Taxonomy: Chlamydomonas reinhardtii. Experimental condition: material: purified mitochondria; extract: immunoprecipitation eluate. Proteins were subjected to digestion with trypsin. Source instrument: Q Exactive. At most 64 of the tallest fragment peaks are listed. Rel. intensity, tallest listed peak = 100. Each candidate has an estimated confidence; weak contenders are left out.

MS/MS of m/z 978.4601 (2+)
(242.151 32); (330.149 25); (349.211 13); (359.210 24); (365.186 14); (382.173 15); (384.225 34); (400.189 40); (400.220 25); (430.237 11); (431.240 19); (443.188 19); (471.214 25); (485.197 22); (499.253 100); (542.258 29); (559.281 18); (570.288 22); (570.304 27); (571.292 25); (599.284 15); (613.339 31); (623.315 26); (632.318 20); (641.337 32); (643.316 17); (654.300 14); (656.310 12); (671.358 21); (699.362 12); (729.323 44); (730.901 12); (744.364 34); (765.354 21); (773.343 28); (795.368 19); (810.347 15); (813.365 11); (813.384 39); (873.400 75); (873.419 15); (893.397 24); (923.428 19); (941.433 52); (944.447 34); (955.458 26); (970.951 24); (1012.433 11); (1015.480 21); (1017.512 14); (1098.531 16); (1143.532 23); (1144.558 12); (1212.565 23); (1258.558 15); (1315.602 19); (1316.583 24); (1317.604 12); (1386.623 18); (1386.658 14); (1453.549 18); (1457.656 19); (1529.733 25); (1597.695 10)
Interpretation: AVDAAAAAGDGAAAEGGAEAPSR
Assignment confidence: near certain, 99%
Lower-ranked matches: none in contention
Mods: none
Molecular formula: C78H126N26O33
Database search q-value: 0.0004
From protein: Uncharacterized protein (CHLRE_10g455250v5, A0A2K3DBG6)
Residues: 254-276
Organism: Chlamydomonas reinhardtii
Precursor neutral mass: 1954.906 Da
Order not shown by the fragments: A1-V2, D3-A6, G11-A12, G16-A18, P21-R23
Assignments: 359.21 y3, 430.24 y4, 499.25 b6, 542.26 y5-NH3, 559.28 y5, 570.29 b7, 623.32 b8-H2O, 641.34 b8, 729.32 y17++, 744.36 y8, 795.37 b10-H2O, 813.37 b10, 873.40 y9, 893.40 y21++, 923.43 b12-H2O, 941.43 b12, 944.45 y10, 1015.48 y11, 1143.53 y13, 1212.57 b15, 1258.56 y14, 1315.60 y15, 1386.62 y16, 1457.66 y17, 1597.70 b20